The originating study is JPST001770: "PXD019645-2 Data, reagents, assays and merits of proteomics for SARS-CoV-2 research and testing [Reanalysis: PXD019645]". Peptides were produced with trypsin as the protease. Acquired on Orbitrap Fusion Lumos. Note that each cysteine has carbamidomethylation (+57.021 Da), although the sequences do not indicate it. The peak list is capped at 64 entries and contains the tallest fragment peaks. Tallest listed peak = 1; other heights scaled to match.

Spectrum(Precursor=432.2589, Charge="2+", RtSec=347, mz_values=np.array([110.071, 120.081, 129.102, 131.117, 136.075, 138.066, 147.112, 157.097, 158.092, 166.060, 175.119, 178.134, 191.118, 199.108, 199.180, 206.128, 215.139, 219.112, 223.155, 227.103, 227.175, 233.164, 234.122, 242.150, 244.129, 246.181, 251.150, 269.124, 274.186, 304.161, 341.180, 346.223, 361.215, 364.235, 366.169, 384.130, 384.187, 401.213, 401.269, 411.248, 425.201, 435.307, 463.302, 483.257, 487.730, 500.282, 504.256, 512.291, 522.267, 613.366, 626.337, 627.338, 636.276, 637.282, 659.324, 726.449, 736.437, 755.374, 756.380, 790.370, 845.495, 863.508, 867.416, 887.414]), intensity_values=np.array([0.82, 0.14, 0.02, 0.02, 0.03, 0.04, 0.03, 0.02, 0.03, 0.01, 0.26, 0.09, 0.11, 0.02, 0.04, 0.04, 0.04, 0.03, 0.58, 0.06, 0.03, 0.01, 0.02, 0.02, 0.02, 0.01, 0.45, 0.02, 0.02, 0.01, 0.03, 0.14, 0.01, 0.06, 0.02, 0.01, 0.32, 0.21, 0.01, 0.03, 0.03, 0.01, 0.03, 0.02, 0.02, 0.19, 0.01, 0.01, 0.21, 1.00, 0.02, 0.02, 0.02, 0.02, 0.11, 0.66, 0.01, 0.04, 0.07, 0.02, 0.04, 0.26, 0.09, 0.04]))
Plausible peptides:
  HLLVPER (99%)
Precursor mass error: +0.9 ppm; Intensity explained: 76%; Bonds covered: 6 of 6
Ion assignments:
613.37 y5
110.07 Imm-H
726.45 y6
223.16 a2
251.15 b2
384.19 y3-NH3
863.51 p
175.12 y1
401.21 y3
500.28 y4
346.22 b3-H2O
364.24 b3
227.10 internal-PE
199.18 internal-LL-CO
463.30 b4
227.18 internal-LL
158.09 y1-NH3
483.26 y4-NH3
199.11 internal-PE-CO
435.31 a4
304.16 y2